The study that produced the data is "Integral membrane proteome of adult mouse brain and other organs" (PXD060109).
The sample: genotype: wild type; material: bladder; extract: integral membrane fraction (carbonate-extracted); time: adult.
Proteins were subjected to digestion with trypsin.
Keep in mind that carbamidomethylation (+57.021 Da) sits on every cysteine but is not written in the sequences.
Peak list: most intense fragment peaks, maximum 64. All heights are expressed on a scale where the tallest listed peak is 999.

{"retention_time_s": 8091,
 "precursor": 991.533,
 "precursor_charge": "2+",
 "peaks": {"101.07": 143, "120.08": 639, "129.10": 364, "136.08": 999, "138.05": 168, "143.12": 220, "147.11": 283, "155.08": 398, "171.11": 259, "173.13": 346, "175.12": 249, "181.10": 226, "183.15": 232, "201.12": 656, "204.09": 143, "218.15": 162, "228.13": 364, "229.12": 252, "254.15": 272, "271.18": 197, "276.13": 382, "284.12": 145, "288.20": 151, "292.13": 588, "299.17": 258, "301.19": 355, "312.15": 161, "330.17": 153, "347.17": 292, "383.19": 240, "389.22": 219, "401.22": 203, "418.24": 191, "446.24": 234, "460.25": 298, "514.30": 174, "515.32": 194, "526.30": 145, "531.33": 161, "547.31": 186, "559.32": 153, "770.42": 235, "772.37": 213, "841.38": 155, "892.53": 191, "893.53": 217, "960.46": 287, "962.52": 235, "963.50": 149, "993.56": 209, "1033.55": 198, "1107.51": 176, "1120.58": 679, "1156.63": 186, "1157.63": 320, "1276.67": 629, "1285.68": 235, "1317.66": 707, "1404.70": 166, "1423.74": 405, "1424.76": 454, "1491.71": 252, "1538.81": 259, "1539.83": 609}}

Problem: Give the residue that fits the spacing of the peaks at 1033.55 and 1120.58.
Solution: The separation is 87.03, consistent with serine (S) at residue mass 87.03.

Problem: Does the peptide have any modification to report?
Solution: No, none.

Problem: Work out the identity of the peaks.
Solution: 147.11 is y1; 218.15 is y2; 547.31 is y5; 962.52 is y9; 1033.55 is y10; 1120.58 is y11; 1276.67 is y13; 1423.74 is y14; 171.11 is b2; 228.13 is b3; 299.17 is b4; 446.24 is b5; 559.32 is b6; 129.10 is y1-H2O; 201.12 is y2-NH3; 143.12 is a2; 271.18 is a4; 418.24 is a5; 531.33 is a6; 276.13 is internal GAF; 389.22 is internal GAFL; 101.07 is immonium Q; 120.08 is immonium F

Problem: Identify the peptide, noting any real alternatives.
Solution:
1) AVGAFLFGVSASQSLTDIAK [very strong]

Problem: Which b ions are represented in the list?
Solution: b2, b3, b4, b5 and b6.